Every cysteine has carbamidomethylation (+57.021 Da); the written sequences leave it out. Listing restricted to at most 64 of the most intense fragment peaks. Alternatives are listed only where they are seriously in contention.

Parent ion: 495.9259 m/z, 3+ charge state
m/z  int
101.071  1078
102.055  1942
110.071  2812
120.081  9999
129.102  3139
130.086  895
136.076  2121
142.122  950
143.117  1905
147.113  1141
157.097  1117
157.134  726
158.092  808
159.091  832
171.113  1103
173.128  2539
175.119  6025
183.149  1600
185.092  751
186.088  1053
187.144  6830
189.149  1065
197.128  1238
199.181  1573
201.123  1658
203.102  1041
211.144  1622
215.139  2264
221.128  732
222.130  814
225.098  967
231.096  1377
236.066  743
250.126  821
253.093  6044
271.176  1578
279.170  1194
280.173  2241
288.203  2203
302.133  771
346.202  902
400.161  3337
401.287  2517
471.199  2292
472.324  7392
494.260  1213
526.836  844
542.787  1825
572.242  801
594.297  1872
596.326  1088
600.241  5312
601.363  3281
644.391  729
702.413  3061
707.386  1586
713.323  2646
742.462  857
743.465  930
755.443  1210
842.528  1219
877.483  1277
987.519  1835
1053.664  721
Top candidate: DHFAELATEAILR
Assignment confidence: confident
PTMs: none
Calculated monoisotopic mass: 1484.7623 Da
Error: -4.4 ppm
Explained intensity: 53%
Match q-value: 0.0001
From protein: T-complex protein 1 subunit beta (NCU02207, Q7S465)
Residues: 174-186
Species: Neurospora crassa
Fragment matches:
102.055: E immonium
110.071: H immonium
120.081: F immonium
158.092: y1-NH3
175.119: y1
203.102: internal-TE-CO
225.098: a2
231.096: internal-TE
253.093: b2
271.176: y2-NH3
288.203: y2
302.133: internal-ATE
400.161: b3
401.287: y3
471.199: b4
472.324: y4
572.242: a5
600.241: b5
601.363: y5
702.413: y6
713.323: b6
755.443: y7-H2O

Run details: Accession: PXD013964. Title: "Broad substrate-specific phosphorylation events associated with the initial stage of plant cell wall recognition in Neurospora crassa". The sample derives from Neurospora crassa. Cleaved with trypsin. Instrument for these spectra: Q Exactive.